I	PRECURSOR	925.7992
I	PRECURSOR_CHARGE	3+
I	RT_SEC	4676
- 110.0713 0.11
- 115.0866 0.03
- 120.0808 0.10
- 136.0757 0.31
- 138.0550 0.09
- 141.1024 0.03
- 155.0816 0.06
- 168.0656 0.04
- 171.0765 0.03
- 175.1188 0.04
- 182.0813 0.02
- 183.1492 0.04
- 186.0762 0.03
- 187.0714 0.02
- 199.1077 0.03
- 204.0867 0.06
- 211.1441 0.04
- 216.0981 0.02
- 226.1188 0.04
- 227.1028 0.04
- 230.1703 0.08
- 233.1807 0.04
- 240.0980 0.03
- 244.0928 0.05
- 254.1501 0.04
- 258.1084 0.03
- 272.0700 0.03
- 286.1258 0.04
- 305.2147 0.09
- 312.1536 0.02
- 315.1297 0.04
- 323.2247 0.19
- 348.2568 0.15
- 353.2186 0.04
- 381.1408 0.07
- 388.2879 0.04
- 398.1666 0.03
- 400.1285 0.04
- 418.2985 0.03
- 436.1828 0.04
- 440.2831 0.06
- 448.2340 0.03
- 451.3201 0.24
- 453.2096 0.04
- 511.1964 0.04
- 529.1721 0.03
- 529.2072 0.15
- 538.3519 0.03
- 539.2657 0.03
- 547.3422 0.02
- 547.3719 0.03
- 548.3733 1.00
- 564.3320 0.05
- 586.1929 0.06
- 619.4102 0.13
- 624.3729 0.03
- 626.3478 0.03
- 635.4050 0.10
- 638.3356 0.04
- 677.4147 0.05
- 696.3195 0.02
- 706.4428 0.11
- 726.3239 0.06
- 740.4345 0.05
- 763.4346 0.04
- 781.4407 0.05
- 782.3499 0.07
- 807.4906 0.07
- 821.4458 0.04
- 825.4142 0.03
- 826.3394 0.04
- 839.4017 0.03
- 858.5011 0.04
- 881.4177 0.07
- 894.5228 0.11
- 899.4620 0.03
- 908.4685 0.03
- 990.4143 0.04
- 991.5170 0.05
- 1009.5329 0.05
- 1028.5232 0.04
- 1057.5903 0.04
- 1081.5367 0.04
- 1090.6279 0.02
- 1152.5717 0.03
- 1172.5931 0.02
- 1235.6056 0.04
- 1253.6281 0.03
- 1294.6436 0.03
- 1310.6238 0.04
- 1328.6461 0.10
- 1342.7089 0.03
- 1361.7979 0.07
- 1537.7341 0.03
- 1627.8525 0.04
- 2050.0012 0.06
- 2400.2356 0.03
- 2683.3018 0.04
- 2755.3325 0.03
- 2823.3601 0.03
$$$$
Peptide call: QDPGMPGVVSLATNSTYYSTSAPK[TMTpro]
Confidence: confident
PTMs: a TMTpro tag on K24
Precursor mass error: +0.0 ppm
Intensity explained: 46%
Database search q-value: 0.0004
From protein: Protein Shroom2 (Shroom2, Q7TP36)
Residues: 1192-1215
Taxon: Rattus norvegicus
Labelled peaks: 136.08 is Y immonium, 155.08 is int PG, 216.10 is a2, 244.09 is b2, 254.15 is int PGV, 305.21 is tag ion, 353.22 is int PGVV, 381.14 is b4-NH3, 398.17 is b4, 451.32 is y1, 511.20 is b5-H2O, 529.21 is b5, 539.27 is int PGMPGV, 548.37 is y2, 619.41 is y3, 706.44 is y4, 782.35 is b8, 807.49 is y5, 881.42 is b9, 894.52 is y6, 1057.59 is y7, 1081.54 is b11, 1152.57 is b12, 1235.61 is b13-H2O, 1253.63 is b13, 1537.73 is b16-H2O

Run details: Sample origin: Rattus norvegicus. Recorded for this sample: material: hippocampus; time: young adult (8 weeks old at start); tmt mix: ethanol gavage and water gavage rats; fraction: 23. Digestion of the proteins employed trypsin. Run on Q Exactive HF.